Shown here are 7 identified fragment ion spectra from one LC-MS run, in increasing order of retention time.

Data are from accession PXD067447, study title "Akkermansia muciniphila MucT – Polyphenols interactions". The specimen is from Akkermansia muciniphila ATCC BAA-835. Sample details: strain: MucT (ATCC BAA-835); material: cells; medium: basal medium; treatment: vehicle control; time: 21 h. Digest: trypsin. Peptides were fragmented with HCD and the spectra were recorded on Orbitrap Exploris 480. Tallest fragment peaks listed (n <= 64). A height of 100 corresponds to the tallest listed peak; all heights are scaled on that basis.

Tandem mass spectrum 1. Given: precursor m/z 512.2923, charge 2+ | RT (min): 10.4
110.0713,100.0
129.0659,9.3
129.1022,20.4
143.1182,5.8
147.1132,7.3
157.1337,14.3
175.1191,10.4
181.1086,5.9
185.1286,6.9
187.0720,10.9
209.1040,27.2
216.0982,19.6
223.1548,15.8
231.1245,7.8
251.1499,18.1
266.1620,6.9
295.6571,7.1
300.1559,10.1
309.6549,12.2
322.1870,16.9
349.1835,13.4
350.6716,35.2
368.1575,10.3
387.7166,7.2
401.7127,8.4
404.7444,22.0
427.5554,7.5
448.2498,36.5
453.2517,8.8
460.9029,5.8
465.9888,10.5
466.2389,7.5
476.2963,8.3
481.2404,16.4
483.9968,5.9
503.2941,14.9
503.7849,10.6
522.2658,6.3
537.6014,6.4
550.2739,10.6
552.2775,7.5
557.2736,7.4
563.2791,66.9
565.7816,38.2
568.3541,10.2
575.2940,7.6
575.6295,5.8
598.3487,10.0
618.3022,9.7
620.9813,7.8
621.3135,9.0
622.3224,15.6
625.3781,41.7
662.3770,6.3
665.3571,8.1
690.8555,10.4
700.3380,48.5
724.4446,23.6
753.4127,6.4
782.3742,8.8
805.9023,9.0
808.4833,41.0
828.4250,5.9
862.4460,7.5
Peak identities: 147.1132 = y1 +K, 598.3487 = y4 +HKW, 808.4833 = y6 +PL, 404.7444 = y6(2+), 216.0982 = b2 +TN, 129.1022 = y1-H2O, 453.2517 = y7-NH3(2+), 476.2963 = int. PLHK, 662.3770 = int. PLHKW, 110.0713 = immonium H
Possible identities:
1) TNPLHKWK | 85%
Modified residues: none | Protein's organism: Akkermansia muciniphila | Residues whose order the peaks leave open: T1-N2, P3-L4, H5-W7
Apparently also in the isolation window: IAHLTEHLSTNKHDVSSR (4+), giving 175.1191 = y1, 185.1286 = b2, 322.1870 = b3, 349.1835 = y3, 448.2498 = y4, 563.2791 = y5, 700.3380 = y6

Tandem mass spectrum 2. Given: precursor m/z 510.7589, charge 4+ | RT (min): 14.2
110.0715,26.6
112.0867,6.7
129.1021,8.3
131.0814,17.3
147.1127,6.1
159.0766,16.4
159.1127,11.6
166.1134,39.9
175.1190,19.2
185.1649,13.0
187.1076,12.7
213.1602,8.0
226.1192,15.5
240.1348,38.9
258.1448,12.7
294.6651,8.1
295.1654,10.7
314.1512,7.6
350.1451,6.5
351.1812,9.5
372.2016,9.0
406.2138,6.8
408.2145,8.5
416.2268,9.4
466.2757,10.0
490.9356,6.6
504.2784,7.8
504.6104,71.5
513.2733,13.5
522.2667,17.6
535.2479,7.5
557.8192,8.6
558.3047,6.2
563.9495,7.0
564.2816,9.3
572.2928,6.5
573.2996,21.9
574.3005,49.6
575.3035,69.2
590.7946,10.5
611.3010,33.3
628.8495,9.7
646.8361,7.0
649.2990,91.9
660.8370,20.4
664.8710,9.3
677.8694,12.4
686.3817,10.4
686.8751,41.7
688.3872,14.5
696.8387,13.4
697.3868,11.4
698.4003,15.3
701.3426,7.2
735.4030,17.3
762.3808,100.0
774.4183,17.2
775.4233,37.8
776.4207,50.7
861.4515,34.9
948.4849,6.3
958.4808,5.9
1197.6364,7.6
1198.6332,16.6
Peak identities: 175.1190 = y1 +R, 466.2757 = y3 +YK, 416.2268 = y6(2+) +HDL, 522.2667 = y8(2+) +PD, 590.7946 = y9(2+) +H, 696.8387 = y11(2+) +PD, 563.9495 = y14(3+) +PSL, 351.1812 = b3 +VNH, 110.0715 = immonium H, 112.0867 = immonium R-NH3, 564.2816 = y14(3+) iso1
Possible identities:
1) VNHPSLPDHPDHDLYKR | 90%
Modified residues: none | Protein's organism: Akkermansia muciniphila | Residues whose order the peaks leave open: V1-H3, P4-L6, P7-D8, P10-D11, H12-L14, Y15-K16

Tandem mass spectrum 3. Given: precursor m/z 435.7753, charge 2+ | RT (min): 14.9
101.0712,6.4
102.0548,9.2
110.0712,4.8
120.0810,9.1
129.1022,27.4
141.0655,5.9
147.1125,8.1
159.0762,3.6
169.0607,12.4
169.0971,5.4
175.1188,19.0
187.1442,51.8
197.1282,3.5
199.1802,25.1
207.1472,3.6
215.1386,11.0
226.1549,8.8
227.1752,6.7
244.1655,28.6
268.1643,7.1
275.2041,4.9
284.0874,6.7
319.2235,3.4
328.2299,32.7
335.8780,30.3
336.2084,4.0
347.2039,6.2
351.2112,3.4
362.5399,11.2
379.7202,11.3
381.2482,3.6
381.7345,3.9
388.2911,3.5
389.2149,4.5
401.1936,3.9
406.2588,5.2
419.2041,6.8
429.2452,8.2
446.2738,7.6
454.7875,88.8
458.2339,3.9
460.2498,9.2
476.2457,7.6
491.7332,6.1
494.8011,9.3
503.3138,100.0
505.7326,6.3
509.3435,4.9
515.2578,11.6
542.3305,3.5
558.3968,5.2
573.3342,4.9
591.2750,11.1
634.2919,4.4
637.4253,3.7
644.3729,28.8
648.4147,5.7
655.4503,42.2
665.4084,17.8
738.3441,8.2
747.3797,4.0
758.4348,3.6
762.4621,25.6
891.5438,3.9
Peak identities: 147.1125 = y1 +K, 389.2149 = y3 +NQ, 460.2498 = y4 +A, 573.3342 = y5 +I, 644.3729 = y6 +A, 227.1752 = b2 +II, 129.1022 = y1-H2O, 199.1802 = a2, 101.0712 = immonium Q
Possible identities:
1) IIAIANQK | 90%
Modified residues: none | Protein's organism: Akkermansia muciniphila | Residues whose order the peaks leave open: N6-Q7
Apparently also in the isolation window: AKQIQFDETAR (3+), giving 175.1188 = y1, 347.2039 = y3, 476.2457 = y4, 591.2750 = y5, 738.3441 = y6

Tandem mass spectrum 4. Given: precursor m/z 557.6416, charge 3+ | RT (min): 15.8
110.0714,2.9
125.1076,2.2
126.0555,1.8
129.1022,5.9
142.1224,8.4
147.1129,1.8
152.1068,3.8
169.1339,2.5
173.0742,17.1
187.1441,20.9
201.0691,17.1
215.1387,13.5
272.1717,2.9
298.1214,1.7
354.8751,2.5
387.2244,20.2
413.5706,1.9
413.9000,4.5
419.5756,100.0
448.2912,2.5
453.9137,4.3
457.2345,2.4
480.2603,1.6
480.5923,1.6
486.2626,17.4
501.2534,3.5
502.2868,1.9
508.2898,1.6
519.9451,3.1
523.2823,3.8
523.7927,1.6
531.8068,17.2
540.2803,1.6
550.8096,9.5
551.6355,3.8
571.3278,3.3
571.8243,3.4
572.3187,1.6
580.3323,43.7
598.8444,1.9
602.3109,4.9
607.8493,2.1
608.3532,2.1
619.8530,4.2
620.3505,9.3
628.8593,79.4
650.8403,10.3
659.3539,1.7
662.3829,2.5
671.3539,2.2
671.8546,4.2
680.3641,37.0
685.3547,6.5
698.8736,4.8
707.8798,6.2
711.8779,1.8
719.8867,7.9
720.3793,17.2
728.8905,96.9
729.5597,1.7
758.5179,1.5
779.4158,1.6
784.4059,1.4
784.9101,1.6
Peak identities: 272.1717 = y2 +PR, 662.3829 = y5 +PHR, 531.8068 = y8(2+) +PFR, 580.3323 = y9(2+) +P, 628.8593 = y10(2+) +P, 680.3641 = y11(2+) +C, 453.9137 = y11(3+), 728.8905 = y12(2+) +P, 486.2626 = y12(3+), 779.4158 = y13(2+) +T, 519.9451 = y13(3+), 215.1387 = b2 +LT, 571.8243 = y9-NH3(2+), 620.3505 = y10-NH3(2+), 671.8546 = y11-NH3(2+), 720.3793 = y12-NH3(2+), 187.1441 = a2, 551.6355 = precursor-H2O(3+), 173.0742 = int. PC-CO, 201.0691 = int. PC, 298.1214 = int. PCP, 110.0714 = immonium H
Possible identities:
1) LTPCPPPFRPHRPR | 99%
Modified residues: none | Protein's organism: Akkermansia muciniphila | Residues whose order the peaks leave open: P7-R9, P10-R12, P13-R14

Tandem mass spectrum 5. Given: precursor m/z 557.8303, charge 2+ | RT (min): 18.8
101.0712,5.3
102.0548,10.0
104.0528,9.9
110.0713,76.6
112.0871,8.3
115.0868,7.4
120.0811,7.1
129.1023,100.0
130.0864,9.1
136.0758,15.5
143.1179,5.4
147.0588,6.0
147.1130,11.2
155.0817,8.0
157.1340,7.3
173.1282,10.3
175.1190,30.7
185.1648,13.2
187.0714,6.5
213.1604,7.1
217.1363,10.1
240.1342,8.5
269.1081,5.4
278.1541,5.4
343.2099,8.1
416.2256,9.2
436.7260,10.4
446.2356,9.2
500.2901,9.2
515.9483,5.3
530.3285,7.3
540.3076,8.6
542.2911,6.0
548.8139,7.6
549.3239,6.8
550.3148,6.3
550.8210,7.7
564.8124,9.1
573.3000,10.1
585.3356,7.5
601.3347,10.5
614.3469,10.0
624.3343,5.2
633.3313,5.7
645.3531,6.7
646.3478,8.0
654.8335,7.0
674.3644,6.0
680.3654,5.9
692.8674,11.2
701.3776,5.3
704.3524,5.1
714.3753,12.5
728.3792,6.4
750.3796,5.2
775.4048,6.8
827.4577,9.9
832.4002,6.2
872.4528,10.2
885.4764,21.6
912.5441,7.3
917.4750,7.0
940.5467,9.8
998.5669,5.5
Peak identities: 175.1190 = y1 +R, 530.3285 = y4 +ELL, 645.3531 = y5 +D, 213.1604 = b2 +VI, 585.3356 = b5 +TRD, 714.3753 = b6 +E, 827.4577 = b7 +L, 940.5467 = b8 +L, 885.4764 = y7-NH3, 998.5669 = y8-NH3, 185.1648 = a2, 912.5441 = a8, 549.3239 = precursor-NH3(2+), 102.0548 = immonium E, 112.0871 = immonium R-NH3
Possible identities:
1) VITRDELLR | 90%
Modified residues: none | Protein's organism: Akkermansia muciniphila | Residues whose order the peaks leave open: V1-I2, T3-R4

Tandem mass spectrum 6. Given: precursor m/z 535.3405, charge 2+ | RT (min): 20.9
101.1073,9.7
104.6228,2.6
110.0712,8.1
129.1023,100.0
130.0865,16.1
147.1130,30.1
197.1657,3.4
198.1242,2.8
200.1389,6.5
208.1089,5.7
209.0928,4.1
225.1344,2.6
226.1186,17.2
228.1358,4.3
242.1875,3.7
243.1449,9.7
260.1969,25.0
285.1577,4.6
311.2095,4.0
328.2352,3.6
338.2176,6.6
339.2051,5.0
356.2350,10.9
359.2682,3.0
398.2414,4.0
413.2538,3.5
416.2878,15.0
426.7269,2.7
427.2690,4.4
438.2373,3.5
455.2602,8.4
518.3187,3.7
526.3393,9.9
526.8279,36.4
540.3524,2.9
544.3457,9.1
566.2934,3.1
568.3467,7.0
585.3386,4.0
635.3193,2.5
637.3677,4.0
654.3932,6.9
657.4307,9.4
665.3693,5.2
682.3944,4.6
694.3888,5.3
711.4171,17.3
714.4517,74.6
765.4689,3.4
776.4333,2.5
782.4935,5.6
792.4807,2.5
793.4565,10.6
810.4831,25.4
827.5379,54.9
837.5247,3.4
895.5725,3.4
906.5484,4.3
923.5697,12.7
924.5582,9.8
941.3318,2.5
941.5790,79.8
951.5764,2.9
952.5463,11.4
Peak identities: 147.1130 = y1 +K, 260.1969 = y2 +L, 359.2682 = y3 +V, 416.2878 = y4 +G, 544.3457 = y5 +Q, 657.4307 = y6 +L, 714.4517 = y7 +G, 827.5379 = y8 +I, 941.5790 = y9 +N, 243.1449 = b2 +KN, 413.2538 = b4 +IG, 526.3393 = b5 +L, 654.3932 = b6 +Q, 711.4171 = b7 +G, 810.4831 = b8 +V, 923.5697 = b9 +L, 129.1023 = y1-H2O, 130.0865 = y1-NH3, 242.1875 = y2-H2O, 924.5582 = y9-NH3, 225.1344 = b2-H2O, 226.1186 = b2-NH3, 338.2176 = b3-H2O, 339.2051 = b3-NH3, 637.3677 = b6-NH3, 694.3888 = b7-NH3, 792.4807 = b8-H2O, 793.4565 = b8-NH3, 906.5484 = b9-NH3, 101.1073 = a1, 328.2352 = a3, 782.4935 = a8, 895.5725 = a9, 526.8279 = precursor-NH3(2+), 200.1389 = int. NI-CO, 228.1358 = int. NI, 285.1577 = int. NIG, 398.2414 = int. NIGL
Possible identities:
1) KNIGLQGVLK | 99%
Modified residues: none | Protein's organism: Akkermansia muciniphila | Residues whose order the peaks leave open: none

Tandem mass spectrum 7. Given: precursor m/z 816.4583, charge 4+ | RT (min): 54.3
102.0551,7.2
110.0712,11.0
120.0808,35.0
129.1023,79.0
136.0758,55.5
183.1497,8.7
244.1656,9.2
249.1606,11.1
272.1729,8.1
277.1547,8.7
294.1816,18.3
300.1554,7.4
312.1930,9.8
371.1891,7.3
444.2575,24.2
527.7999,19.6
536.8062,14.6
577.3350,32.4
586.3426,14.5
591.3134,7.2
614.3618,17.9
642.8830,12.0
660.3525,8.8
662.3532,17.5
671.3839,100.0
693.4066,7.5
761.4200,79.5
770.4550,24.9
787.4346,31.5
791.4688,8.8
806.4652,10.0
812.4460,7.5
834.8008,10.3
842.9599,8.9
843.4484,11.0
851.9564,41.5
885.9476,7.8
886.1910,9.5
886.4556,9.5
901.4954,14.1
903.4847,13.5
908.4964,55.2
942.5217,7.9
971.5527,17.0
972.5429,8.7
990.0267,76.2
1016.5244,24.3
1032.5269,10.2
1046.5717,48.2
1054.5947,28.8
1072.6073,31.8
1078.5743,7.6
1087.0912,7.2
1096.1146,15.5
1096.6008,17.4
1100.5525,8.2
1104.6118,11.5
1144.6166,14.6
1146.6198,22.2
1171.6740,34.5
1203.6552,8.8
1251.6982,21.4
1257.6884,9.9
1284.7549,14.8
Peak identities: 272.1729 = y2 +PR, 444.2575 = y4 +TA, 614.3618 = y6 +GI, 671.3839 = y7 +G, 770.4550 = y8 +V, 901.4954 = y9 +M, 1016.5244 = y10 +D, 1144.6166 = y11 +K, 1257.6884 = y12 +L, 693.4066 = y13(2+) +K, 787.4346 = y15(2+) +GM, 851.9564 = y16(2+) +E, 908.4964 = y17(2+) +L, 990.0267 = y18(2+) +Y, 660.3525 = y18(3+), 1046.5717 = y19(2+) +L, 1096.1146 = y20(2+) +V, 1146.6198 = y21(2+) +T, 1251.6982 = y23(2+) +PL, 834.8008 = y23(3+), 591.3134 = b5, 662.3532 = b6 +A, 761.4200 = b7 +V, 971.5527 = b9 +PL, 1072.6073 = b10 +T, 536.8062 = b10(2+), 1171.6740 = b11 +V, 586.3426 = b11(2+), 1284.7549 = b12 +L, 642.8830 = b12(2+), 843.4484 = y16-NH3(2+), 1087.0912 = y20-H2O(2+), 1054.5947 = b10-H2O, 527.7999 = b10-H2O(2+), 577.3350 = b11-H2O(2+), 249.1606 = int. LY-CO, 277.1547 = int. LY, 294.1816 = int. PLT-H2O, 300.1554 = int. GLE, 312.1930 = int. PLT, 102.0551 = immonium E, 136.0758 = immonium Y
Possible identities:
1) KYGLEAVPLTVLYLEGMKLKDMVGGITAPR | 99%
Modified residues: none | Protein's organism: Akkermansia muciniphila | Residues whose order the peaks leave open: K1-E5, P8-L9, G16-M17, G25-I26, T27-A28, P29-R30